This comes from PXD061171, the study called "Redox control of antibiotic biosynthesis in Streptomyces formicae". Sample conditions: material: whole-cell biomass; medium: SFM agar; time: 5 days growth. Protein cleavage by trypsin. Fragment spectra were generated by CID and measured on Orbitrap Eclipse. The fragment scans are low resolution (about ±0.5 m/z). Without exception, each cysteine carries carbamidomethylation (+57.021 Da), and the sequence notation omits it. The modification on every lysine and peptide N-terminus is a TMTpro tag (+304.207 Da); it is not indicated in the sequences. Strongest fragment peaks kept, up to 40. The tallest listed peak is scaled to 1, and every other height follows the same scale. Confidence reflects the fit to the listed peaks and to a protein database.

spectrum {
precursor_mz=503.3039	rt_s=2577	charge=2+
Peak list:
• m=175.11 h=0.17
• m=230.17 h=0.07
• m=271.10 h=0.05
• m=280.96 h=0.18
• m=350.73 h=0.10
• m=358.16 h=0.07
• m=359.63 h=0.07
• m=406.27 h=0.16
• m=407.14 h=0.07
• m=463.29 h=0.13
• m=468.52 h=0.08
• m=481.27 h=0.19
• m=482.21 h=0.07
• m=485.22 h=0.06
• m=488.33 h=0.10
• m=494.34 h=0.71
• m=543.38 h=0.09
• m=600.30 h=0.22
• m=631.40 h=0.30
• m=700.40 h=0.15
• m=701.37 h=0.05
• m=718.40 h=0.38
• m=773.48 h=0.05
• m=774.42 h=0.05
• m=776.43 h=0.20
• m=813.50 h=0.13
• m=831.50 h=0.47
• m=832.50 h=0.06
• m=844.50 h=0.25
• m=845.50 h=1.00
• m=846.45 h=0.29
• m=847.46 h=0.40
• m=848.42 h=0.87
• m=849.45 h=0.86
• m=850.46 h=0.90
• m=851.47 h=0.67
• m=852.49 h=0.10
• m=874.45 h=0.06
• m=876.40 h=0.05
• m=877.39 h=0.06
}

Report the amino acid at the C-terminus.
Arginine [R].

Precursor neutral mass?
Using (m/z − 1.00728) × 2, the mass is 1004.593 Da.

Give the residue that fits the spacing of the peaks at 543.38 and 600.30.
The match is glycine (G): gap 56.92, residue mass 57.02.

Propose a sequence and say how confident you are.
TGPASLR
Estimated confidence: 0.99

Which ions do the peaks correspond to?
ion	m/z
y1	175.11
y2-NH3	271.10
y3-NH3	358.16
b1	406.27
b2	463.29
precursor-H2O++	494.34
y5	543.38
y6	600.30
b4	631.40
b5-H2O	700.40
b5-H2O M+1	701.37
b5	718.40
b6-H2O	813.50
b6	831.50
b6 M+1	832.50

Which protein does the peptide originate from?
Myo-inositol 2-dehydrogenase (KY5_0161c, A0A291Q0G0), residues 548 to 554.

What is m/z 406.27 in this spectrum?
It is b1 at m/z 406.27: the first residue (T), charge 1+.